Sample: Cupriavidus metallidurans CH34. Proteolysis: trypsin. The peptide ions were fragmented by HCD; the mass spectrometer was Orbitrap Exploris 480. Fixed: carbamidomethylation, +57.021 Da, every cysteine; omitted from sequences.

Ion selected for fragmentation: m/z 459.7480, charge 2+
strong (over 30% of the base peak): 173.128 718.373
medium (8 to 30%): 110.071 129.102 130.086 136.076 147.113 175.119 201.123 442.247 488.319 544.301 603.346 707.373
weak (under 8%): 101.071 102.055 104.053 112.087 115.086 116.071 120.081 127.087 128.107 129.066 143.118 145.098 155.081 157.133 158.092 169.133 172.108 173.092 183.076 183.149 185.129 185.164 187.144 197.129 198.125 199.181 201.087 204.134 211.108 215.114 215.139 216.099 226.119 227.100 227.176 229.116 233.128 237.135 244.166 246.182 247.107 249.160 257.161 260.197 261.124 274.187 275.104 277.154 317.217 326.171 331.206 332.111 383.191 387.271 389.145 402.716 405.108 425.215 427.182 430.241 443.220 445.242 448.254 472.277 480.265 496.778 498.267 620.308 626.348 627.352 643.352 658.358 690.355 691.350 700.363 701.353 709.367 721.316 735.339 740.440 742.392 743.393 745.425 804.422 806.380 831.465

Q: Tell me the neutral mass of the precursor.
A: The expression (m/z − 1.00728) × 2 evaluates to 917.481 Da.

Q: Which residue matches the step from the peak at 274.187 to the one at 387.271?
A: Taking the difference yields 113.084, in agreement with leucine or isoleucine (L/I), residue mass 113.084.

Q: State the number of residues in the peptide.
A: 8 residues long.

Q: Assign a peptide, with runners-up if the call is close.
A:
1) SLDDTIVR, 99%

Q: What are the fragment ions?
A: {"Imm-R-NH3": 112.087, "y1-NH3": 158.092, "a2": 173.128, "y1": 175.119, "int(TI-CO)": 187.144, "int(TI-H2O)": 197.129, "b2": 201.123, "int(TI)": 215.139, "y2-NH3": 257.161, "y2": 274.187, "int(DDT)": 332.111, "y3": 387.271, "y4": 488.319, "y5": 603.346, "y6-H2O": 700.363, "y6": 718.373}

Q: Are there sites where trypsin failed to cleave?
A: No missed cleavages.

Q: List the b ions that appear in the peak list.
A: b2.

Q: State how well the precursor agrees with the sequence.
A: theoretical_mz=459.7482; error=-0.4 ppm.